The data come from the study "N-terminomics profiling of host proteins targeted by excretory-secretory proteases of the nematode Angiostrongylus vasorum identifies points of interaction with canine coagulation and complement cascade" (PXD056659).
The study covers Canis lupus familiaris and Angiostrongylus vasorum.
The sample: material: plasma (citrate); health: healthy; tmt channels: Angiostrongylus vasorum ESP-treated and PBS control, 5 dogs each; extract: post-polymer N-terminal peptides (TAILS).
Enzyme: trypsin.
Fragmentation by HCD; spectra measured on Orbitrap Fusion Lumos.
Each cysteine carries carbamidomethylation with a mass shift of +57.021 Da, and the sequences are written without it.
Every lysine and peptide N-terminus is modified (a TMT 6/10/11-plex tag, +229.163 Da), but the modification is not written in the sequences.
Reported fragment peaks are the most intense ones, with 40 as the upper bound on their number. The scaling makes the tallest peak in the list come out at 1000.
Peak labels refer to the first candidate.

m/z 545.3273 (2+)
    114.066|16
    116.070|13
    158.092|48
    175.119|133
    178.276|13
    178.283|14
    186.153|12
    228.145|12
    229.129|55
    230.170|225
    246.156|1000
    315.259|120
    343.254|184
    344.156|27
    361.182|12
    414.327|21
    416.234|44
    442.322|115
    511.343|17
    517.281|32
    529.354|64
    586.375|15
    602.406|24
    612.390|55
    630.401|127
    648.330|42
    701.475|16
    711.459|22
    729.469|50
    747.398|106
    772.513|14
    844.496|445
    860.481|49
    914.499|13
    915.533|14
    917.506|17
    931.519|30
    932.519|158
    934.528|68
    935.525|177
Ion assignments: y1-NH3 (158.092); y1 (175.119); y2-H2O (228.145); y2-NH3 (229.129); cleaved tag (230.170); y2 (246.156); a1 (315.259); b1 (343.254); y3-NH3 (344.156); y3 (361.182); a2 (414.327); b2 (442.322); b3-H2O (511.343); b3 (529.354); a4 (602.406); b4-H2O (612.390); b4 (630.401); y6 (648.330); a5 (701.475); b5-H2O (711.459); b5 (729.469); y7 (747.398); b6 (844.496); b7 (915.533)
Putative peptide: IVSTVDAR
Certainty: near certain, 99%
Chemical formula: C44[13C]4H85N12[15N]O15; Monoisotopic mass: 1088.6393 Da; Precursor mass error: +0.7 ppm; Intensity explained: 81%; Observed mass: 1088.640 Da